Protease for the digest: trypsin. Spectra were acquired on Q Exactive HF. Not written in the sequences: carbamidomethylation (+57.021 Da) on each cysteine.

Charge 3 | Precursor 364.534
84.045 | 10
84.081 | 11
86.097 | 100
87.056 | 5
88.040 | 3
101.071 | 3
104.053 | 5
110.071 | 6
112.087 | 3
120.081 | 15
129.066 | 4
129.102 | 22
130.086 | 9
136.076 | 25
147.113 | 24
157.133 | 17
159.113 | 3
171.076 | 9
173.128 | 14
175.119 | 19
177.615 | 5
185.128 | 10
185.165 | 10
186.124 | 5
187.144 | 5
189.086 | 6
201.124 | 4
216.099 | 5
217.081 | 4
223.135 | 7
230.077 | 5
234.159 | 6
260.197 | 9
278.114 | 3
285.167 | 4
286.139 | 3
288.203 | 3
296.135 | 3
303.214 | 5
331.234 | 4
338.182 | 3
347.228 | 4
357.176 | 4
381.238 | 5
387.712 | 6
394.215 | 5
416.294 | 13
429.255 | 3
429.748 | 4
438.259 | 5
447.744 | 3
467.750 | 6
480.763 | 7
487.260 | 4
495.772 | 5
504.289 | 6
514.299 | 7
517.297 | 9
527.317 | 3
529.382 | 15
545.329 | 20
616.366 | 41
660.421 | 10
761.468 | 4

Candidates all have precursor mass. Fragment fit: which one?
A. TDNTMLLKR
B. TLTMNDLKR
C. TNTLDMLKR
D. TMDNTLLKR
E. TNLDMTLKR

Choice A, TDNTMLLKR.

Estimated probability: 99%
Ion assignments: {"y1": 175.119, "y2": 303.214, "y3": 416.294, "y4": 529.382, "y5": 660.421, "y6": 761.468, "y6²⁺": 381.238, "y7²⁺": 438.259, "y8²⁺": 495.772, "b2": 217.081, "y7-H2O²⁺": 429.255, "y7-NH3²⁺": 429.748, "y8-NH3²⁺": 487.260, "a2": 189.086, "immonium K-NH3": 84.081, "immonium L/I": 86.097, "immonium N": 87.056, "immonium D": 88.040, "immonium M": 104.053, "immonium R-NH3": 112.087}